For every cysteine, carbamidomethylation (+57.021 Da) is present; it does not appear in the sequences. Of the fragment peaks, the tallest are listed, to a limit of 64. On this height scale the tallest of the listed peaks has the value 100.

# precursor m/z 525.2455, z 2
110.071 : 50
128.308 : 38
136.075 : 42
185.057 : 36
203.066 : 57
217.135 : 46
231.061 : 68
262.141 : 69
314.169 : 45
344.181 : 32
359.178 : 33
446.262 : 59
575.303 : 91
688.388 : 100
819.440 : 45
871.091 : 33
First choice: DDMLEAIDK
Confidence: confident
Formula: C43H72N10O18S
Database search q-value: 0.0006
Observed mass: 1048.476 Da
Order taken from the database: A6-I7, D8-K9
Peak labels: 688.388 y6, 575.303 y5, 262.141 y2, 231.061 b2, 446.262 y4, 203.066 a2, 314.169 LEA internal, 819.440 y7

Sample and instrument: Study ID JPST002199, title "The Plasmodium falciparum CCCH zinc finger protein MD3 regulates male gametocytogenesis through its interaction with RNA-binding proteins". Protease used: trypsin. Peptide fragmentation: HCD.